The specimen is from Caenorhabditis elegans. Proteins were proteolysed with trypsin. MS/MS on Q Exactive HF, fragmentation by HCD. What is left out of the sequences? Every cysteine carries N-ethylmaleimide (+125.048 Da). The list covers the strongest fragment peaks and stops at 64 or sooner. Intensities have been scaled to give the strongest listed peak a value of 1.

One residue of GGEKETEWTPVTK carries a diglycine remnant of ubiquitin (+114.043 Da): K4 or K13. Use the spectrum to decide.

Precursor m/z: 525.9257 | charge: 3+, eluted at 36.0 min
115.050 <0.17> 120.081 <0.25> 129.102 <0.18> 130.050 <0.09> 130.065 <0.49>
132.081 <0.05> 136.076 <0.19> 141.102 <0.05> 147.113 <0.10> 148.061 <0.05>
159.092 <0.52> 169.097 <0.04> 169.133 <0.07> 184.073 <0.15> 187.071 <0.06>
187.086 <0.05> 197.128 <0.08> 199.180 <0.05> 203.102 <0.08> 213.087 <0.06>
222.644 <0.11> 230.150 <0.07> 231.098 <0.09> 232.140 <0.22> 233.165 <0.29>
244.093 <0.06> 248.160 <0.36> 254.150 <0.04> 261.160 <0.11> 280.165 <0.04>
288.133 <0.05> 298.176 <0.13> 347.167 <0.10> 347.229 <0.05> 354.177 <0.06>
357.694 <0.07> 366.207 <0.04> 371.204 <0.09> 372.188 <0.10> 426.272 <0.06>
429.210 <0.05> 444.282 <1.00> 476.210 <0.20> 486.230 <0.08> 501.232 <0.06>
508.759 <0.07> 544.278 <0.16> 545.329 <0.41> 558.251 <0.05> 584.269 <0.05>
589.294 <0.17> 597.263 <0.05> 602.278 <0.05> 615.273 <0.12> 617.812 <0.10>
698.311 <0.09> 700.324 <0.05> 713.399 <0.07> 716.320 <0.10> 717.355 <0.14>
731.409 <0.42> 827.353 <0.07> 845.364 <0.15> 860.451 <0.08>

A fit to y4 at 444.282, y5 at 545.329 and y6 at 731.409 is obtained with K4 and not with K13. Modified at K4: GGEK(gg)ETEWTPVTK.

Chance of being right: 99%
Assigned peaks: 115.050 = b2, 129.102 = y1-H2O, 147.113 = y1, 159.092 = immonium W, 169.133 = internal-PV-CO, 187.071 = internal-GE, 197.128 = internal-PV, 203.102 = internal-ET-CO, 213.087 = internal-ET-H2O, 222.644 = y4++, 230.150 = y2-H2O, 231.098 = internal-ET, 244.093 = b3, 248.160 = y2, 280.165 = internal-TPV-H2O, 288.133 = internal-WT, 298.176 = internal-TPV, 347.229 = y3, 354.177 = internal-EK(gg)-H2O, 357.694 = y6-NH3++, 366.207 = y6++, 372.188 = internal-EK(gg), 426.272 = y4-H2O, 429.210 = internal-GEK(gg), 444.282 = y4, 486.230 = b4, 501.232 = internal-EK(gg)E, 545.329 = y5, 558.251 = internal-GEK(gg)E, 597.263 = b5-H2O, 602.278 = internal-EK(gg)ET, 615.273 = b5, 698.311 = b6-H2O, 713.399 = y6-H2O, 716.320 = b6, 731.409 = y6, 827.353 = b7-H2O, 845.364 = b7, 860.451 = y7